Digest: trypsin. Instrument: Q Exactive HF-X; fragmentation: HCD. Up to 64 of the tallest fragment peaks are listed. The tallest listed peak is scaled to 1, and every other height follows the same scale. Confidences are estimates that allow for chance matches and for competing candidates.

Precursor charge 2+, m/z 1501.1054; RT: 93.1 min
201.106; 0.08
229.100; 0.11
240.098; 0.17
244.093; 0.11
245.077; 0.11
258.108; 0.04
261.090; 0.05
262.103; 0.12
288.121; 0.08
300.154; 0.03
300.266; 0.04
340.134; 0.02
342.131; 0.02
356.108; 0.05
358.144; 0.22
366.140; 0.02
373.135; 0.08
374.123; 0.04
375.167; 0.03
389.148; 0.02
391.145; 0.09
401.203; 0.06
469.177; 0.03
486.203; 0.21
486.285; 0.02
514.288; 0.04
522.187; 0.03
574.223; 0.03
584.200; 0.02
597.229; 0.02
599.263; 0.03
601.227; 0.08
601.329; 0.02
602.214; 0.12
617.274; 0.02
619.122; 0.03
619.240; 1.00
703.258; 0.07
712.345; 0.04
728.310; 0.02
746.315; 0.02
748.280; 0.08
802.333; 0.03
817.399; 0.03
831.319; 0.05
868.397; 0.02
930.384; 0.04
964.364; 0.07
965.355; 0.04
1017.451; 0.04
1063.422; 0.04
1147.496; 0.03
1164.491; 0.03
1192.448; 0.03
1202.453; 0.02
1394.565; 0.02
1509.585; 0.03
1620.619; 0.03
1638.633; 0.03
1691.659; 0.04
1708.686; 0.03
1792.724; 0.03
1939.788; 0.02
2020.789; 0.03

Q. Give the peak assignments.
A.
262.103	y2
391.145	y3
522.187	y4
619.240	y5
748.280	y6
964.364	y8
1063.422	y9
1192.448	y10
288.121	b3
401.203	b4
514.288	b5
601.329	b6
817.399	b8
1164.491	b11
1708.686	b16
244.093	y2-H2O
245.077	y2-NH3
373.135	y3-H2O
374.123	y3-NH3
601.227	y5-H2O
602.214	y5-NH3
712.345	b7-H2O
1017.451	b10-H2O
1620.619	b15-NH3
1691.659	b16-NH3
1792.724	b17-NH3
2020.789	b19-NH3
201.106	internal-PM-CO
229.100	internal-PM
240.098	internal-EQ-H2O
258.108	internal-EQ
261.090	internal-ME
300.154	internal-GEI
340.134	internal-EPM-H2O
342.131	internal-DEP
358.144	internal-EPM
389.148	internal-MEQ
486.203	internal-PMEQ

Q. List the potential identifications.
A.
1. TGEILSESSMENDDEATEVTDEPMEQD, confident

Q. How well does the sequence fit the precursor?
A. The theoretical m/z is 1501.1003, which gives an error of +3.4 ppm.

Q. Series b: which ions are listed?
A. b3, b4, b5, b6, b8, b11 and b16.